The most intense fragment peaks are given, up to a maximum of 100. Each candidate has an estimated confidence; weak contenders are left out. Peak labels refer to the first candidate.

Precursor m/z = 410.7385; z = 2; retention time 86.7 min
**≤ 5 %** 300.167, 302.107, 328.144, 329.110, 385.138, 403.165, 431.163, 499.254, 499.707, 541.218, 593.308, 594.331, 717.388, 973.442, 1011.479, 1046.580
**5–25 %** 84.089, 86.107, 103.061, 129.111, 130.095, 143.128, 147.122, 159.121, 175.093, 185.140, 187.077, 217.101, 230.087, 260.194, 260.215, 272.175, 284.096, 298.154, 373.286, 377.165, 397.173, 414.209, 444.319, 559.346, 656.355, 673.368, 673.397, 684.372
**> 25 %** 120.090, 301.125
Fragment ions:
260.194 y2
373.286 y3
444.319 y4
559.346 y5
673.397 y6
656.355 y6-NH3
431.163 b4-NH3
Rank 1: FNDALIK, probability 0.80; FNDALLK, probability 0.05
The sequence fits with Ile and with Leu.

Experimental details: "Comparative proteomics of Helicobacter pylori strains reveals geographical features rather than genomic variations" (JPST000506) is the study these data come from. The sample: organism: Helicobacter pylori. Proteolysis: trypsin.